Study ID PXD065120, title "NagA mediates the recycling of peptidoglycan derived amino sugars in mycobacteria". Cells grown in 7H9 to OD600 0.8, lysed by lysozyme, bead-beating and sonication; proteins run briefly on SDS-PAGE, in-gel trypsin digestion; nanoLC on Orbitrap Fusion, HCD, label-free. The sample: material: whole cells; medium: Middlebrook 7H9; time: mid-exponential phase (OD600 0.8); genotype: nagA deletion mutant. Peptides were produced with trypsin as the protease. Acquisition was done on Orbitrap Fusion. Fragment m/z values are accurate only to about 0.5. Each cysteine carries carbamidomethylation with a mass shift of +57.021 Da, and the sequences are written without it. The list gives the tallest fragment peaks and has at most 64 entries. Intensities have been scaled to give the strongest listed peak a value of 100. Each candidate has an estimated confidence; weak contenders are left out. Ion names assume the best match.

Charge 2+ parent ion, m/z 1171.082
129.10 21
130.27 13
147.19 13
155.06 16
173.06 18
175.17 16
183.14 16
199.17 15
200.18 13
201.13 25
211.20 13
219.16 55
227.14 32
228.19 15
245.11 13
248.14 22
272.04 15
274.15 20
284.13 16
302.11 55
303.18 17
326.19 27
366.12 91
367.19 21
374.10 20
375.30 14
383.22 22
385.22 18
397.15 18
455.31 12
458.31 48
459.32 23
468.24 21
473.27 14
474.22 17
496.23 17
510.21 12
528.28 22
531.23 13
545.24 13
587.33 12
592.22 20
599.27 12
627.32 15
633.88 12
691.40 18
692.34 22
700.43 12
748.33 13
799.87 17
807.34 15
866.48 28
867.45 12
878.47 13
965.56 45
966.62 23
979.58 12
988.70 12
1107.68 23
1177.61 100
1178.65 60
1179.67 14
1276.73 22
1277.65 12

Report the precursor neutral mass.
Take the m/z, subtract 1.00728, multiply what remains by 2, and you get 2340.149 Da.

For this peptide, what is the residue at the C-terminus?
Arginine, R.

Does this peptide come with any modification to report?
Yes. To be listed: oxidation on M1 and oxidation on M3.

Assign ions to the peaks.
175.17	y1 +R
866.48	y8
965.56	y9 +V
1177.61	y11 +PD
1276.73	y12 +V
988.70	y19(2+)
219.16	b2 +M(ox)A
366.12	b3 +M(ox)
592.22	b5 +PE
691.40	b6 +V
748.33	b7 +G
245.11	y2-17
201.13	b2-18
367.19	b3 iso1
867.45	y8 iso1
966.62	y9 iso1
1178.65	y11 iso1
1277.65	y12 iso1

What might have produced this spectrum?
M(ox)AM(ox)PEVGIGFVPDVGGTYLLSR
Assignment confidence: very high
Competing matches: nothing close